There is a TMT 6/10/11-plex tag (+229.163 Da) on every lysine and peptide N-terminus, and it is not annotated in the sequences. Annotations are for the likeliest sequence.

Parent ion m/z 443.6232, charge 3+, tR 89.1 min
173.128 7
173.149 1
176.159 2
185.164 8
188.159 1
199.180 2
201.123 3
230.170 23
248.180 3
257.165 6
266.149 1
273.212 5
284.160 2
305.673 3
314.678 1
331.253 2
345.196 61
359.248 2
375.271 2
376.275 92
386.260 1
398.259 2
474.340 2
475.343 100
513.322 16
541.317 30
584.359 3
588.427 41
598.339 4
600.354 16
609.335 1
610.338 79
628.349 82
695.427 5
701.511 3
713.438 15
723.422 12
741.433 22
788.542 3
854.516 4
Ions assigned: 376.275 y1; 475.343 y2; 588.427 y3; 701.511 y4; 788.542 y5; 345.196 b1; 541.317 b3; 628.349 b4; 741.433 b5; 854.516 b6; 359.248 y1-17; 386.260 y5-17^2; 610.338 b4-18; 723.422 b5-18; 513.322 a3; 600.354 a4; 713.438 a5; 173.128 internal SI-28; 201.123 internal SI; 266.149 internal PVS-18; 284.160 internal PVS; 230.170 whole tag
Best candidate: DPVSILVK (confidence 99%)
Formula: C56[13C]8H111N11[15N]2O16
Calculated monoisotopic mass: 1327.8481 Da
Mass error: -0.2 ppm
Matched intensity: 92%
Backbone bonds with an ion: 6 of 7
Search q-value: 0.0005
Neutral mass: 1327.848 Da

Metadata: Organism of origin: Drosophila melanogaster. Recorded for this sample: run type: fraction series; strain: w1118; material: thorax (skeletal muscle), male; mixed conditions: age 1 week and 8 weeks; fraction: 2. The proteins were cleaved with trypsin. How were the spectra acquired? On Orbitrap Fusion, using HCD.